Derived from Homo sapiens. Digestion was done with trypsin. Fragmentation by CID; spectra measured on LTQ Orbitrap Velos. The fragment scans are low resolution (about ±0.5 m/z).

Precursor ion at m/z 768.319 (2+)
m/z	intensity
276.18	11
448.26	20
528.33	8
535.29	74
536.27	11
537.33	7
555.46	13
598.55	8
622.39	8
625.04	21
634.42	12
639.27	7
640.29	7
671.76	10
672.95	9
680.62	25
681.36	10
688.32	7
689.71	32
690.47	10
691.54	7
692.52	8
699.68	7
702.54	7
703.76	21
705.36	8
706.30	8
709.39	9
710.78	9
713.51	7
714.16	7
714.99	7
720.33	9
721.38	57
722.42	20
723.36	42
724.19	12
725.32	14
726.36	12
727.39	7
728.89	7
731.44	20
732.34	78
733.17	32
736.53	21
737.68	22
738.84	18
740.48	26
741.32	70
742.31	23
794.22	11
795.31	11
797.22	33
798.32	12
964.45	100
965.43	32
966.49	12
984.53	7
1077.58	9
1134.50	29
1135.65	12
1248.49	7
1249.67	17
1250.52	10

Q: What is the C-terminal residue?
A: Lysine, i.e. K.

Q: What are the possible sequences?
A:
  SAENGIY(ph)SVSGDEK (99%)

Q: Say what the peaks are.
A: {"276.18": "y2", "448.26": "y4", "535.29": "y5", "536.27": "y5 isotope", "625.04": "y11^2", "634.42": "y6", "689.71": "y12^2", "721.38": "y7", "722.42": "y7 isotope", "964.45": "y8", "965.43": "y8 isotope", "984.53": "b9-NH3", "1077.58": "y9", "1134.50": "y10", "1135.65": "y10 isotope", "1248.49": "y11"}

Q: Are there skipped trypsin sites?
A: No missed cleavages.

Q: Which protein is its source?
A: Sodium- and chloride-dependent creatine transporter 1 (SLC6A8, P48029), residues 5 to 18.

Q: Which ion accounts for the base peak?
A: What appears at m/z 964.45 is y8, namely the last 8 residues (YSVSGDEK), charge 1+.

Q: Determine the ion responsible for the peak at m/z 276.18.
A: At m/z 276.18: y2, corresponding to the last 2 residues (EK), charge 1+.